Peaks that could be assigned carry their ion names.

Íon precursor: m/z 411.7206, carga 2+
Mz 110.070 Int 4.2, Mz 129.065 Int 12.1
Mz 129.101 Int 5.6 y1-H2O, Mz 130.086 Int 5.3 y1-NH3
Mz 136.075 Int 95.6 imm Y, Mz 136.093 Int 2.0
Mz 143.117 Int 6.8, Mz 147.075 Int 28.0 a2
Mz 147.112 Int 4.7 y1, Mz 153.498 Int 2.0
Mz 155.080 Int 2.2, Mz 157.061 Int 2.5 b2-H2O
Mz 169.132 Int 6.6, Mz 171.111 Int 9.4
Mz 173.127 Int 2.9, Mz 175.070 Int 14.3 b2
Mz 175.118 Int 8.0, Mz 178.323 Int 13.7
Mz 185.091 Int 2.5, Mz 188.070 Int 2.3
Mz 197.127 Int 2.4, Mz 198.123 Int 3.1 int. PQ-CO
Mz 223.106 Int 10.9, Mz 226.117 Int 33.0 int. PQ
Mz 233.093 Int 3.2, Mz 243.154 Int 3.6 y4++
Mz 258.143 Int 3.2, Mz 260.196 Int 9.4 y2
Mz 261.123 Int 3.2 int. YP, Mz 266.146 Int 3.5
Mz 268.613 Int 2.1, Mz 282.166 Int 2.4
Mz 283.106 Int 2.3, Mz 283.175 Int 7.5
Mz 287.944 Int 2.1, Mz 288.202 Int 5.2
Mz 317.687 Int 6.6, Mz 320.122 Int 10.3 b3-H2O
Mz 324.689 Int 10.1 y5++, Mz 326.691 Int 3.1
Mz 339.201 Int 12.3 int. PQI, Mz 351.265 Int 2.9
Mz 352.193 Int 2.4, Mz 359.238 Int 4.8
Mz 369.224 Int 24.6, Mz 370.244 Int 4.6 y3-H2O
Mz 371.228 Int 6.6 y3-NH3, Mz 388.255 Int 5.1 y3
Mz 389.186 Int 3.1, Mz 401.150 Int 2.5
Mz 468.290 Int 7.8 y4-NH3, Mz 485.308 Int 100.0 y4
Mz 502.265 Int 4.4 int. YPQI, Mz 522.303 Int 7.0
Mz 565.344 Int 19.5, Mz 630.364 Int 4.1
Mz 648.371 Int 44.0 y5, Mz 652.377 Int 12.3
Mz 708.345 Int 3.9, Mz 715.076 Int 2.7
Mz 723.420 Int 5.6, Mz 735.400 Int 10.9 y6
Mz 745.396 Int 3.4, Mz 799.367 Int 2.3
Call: SSYPQIK, probability 0.99
Modifications: none
Elemental formula: C37H59N9O12
Theoretical neutral mass: 821.4283 Da
Precursor mass error: -2.0 ppm
Cleavages seen: 6 of 6
Source protein: RHTO0S01e07294g1_1 (FGENESH: predicted gene_10.40, A0A061AF79)
Position in protein: 35-41
Organism: Rhodotorula toruloides
Stretches of unproven order: none

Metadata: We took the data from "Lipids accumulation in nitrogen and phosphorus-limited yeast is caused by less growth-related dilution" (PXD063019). Species in the dataset: Yarrowia lipolytica and Rhodotorula toruloides. Sample details: strain: IFO0880; material: cells; method: label-free data-dependent acquisition, Orbitrap Fusion Lumos. The proteins had been digested by trypsin. Tandem mass spectra were obtained by HCD.